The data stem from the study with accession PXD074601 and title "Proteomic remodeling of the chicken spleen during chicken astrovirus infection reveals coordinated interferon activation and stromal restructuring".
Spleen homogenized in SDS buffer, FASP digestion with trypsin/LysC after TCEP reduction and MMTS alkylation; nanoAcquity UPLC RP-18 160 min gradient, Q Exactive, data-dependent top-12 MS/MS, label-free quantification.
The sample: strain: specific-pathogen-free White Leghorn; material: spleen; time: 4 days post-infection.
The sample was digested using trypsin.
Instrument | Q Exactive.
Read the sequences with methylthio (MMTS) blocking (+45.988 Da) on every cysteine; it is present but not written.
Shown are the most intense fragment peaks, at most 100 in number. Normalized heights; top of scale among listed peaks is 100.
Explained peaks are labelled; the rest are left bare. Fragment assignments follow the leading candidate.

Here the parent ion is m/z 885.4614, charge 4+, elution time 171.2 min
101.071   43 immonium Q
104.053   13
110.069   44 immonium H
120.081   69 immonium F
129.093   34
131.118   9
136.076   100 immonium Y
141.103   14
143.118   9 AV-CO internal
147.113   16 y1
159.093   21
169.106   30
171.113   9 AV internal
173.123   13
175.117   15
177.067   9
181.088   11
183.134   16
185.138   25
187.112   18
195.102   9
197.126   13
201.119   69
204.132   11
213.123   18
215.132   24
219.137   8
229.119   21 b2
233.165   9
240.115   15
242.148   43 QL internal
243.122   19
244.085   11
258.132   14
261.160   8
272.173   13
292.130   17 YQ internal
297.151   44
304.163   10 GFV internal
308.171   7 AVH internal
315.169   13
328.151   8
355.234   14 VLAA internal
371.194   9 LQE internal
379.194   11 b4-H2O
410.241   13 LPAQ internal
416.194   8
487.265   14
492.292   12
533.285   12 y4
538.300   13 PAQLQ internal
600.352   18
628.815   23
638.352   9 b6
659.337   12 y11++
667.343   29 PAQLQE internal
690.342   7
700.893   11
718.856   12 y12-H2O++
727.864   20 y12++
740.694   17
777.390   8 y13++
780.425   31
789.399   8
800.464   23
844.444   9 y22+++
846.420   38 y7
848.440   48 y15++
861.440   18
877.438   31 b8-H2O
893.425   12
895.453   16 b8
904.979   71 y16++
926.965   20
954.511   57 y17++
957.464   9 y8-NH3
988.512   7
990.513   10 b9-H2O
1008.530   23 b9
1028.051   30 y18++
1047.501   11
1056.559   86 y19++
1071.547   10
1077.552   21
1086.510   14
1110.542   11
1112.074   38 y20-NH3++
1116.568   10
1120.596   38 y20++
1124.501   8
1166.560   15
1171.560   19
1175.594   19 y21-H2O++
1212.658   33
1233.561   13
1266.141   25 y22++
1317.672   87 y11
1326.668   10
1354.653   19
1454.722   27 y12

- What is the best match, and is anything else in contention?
  DLPAQLQELYQQGFVLAAVHPFVQPTDEKEK - 99%